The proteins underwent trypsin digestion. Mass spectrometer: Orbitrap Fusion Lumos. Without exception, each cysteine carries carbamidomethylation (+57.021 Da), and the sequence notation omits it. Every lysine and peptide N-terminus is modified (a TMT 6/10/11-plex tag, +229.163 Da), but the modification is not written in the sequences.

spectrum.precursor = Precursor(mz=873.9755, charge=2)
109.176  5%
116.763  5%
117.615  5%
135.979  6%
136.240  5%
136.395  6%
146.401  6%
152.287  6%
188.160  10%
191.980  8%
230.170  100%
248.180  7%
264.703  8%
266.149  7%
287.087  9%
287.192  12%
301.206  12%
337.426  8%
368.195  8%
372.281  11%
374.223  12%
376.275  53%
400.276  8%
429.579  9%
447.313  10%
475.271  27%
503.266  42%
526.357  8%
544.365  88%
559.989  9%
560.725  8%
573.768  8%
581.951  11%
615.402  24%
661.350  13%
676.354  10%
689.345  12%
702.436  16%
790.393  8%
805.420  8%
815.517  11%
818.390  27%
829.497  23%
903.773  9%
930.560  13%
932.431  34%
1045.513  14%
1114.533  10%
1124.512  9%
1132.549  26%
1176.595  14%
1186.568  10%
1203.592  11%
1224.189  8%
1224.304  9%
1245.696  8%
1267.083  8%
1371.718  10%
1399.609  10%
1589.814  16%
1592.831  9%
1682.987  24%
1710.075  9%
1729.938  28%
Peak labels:
| m/z | ion |
|---|---|
| 376.275 | y(1) |
| 447.313 | y(2) |
| 544.365 | y(3) |
| 615.402 | y(4) |
| 702.436 | y(5) |
| 815.517 | y(6) |
| 287.192 | b(1) |
| 374.223 | b(2) |
| 503.266 | b(3) |
| 689.345 | b(4) |
| 818.390 | b(5) |
| 932.431 | b(6) |
| 1045.513 | b(7) |
| 1132.549 | b(8) |
| 1203.592 | b(9) |
| 526.357 | y(3)-H2O |
| 1114.533 | b(8)-H2O |
| 1186.568 | b(9)-NH3 |
| 475.271 | a(3) |
| 661.350 | a(4) |
| 790.393 | a(5) |
| 230.170 | whole tag |
Proposed sequence: GSEWENLSAPAK
Confidence: high
Formula: C72[13C]8H125N17[15N]2O24
Mass error: +0.6 ppm
Matched intensity: 58%
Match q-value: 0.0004
Residues whose order the peaks leave open: none